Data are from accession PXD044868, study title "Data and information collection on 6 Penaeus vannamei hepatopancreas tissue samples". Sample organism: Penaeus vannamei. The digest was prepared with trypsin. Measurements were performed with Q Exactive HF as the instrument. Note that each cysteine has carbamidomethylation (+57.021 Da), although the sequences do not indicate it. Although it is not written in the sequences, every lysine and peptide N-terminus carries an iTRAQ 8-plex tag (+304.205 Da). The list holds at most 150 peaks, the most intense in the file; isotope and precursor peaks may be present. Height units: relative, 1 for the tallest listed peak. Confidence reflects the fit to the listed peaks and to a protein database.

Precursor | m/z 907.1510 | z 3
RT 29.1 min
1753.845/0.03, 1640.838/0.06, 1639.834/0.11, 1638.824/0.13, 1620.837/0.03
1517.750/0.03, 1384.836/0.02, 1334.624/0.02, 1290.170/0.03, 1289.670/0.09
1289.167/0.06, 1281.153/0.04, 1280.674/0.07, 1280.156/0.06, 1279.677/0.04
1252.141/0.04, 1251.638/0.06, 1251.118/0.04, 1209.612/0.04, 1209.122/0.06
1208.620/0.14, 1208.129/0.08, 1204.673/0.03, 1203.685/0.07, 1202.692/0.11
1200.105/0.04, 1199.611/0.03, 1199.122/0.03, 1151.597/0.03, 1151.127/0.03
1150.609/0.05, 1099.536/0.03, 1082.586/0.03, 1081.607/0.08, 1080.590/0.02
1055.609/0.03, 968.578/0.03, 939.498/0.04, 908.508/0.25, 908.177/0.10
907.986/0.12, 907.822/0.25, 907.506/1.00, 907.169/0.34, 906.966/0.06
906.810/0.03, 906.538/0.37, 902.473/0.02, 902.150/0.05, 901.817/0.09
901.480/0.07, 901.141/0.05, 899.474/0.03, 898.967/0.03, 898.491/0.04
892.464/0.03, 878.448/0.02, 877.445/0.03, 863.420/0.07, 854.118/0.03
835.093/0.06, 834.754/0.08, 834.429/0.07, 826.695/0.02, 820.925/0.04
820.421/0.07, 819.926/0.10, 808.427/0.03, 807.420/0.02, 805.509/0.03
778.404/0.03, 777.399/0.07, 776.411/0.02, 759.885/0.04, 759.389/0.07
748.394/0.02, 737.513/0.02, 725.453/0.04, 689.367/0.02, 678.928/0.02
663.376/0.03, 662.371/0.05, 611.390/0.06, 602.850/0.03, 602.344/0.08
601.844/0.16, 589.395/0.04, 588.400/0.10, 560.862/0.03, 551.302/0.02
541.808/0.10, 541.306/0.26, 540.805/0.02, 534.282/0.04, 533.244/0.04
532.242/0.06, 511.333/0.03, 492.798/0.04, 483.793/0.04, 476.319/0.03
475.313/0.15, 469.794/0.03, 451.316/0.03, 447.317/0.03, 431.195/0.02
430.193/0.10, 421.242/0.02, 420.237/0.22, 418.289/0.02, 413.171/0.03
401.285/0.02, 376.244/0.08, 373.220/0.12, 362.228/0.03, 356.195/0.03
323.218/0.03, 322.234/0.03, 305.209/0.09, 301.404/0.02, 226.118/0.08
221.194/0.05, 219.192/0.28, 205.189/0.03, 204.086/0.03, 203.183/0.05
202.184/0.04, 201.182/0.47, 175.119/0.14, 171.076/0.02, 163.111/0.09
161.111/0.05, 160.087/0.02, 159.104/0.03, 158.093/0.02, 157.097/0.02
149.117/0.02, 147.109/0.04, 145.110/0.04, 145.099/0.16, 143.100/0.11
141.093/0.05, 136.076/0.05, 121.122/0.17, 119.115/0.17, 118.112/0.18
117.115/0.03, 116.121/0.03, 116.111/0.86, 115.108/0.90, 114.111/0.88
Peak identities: 175.119 -> y1 +R | 373.220 -> y3 +PT | 805.509 -> y4 +K | 968.578 -> y5 +Y | 1055.609 -> y6 +S | 1202.692 -> y7 +F | 601.844 -> y7 2+ | 1638.824 -> y11 | 819.926 -> y11 2+ | 1753.845 -> y12 +N[+0.9840] | 877.445 -> y12 2+ | 1150.609 -> y14 2+ +NK | 420.237 -> b1 +D | 534.282 -> b2 +N | 483.793 -> b3 2+ +K | 1081.607 -> b4 +N[+0.9840] | 541.306 -> b4 2+ | 1517.750 -> b8 | 759.389 -> b8 2+ | 158.093 -> y1-NH3 | 356.195 -> y3-NH3 | 1620.837 -> y11-H2O | 901.141 -> parent-H2O 3+ | 136.076 -> immonium Y | 305.209 -> whole tag | 114.111 -> reporter | 115.108 -> reporter | 116.111 -> reporter | 116.121 -> reporter | 117.115 -> reporter | 118.112 -> reporter | 119.115 -> reporter | 121.122 -> reporter | 421.242 -> b1 isotope | 541.808 -> b4 2+ isotope | 602.344 -> y7 2+ isotope | 602.850 -> y7 2+ 2nd isotope | 759.885 -> b8 2+ isotope | 820.421 -> y11 2+ isotope | 820.925 -> y11 2+ 2nd isotope | 901.480 -> parent-H2O 3+ isotope | 901.817 -> parent-H2O 3+ 2nd isotope | 902.150 -> parent-H2O 3+ 3rd isotope | 1639.834 -> y11 isotope | 1640.838 -> y11 2nd isotope
Hits:
1. DNKN[+0.9840]GTYDFSYKPTR - 99%
Mods: deamidation on N4 | Elemental formula: C100[13C]21H187N30[15N]3O37 | Calculated mass: 2718.4381 Da | Cleavages seen: 10 of 14 | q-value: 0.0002 | Species: Penaeus vannamei | Order taken from the database: G5-D8, P13-T14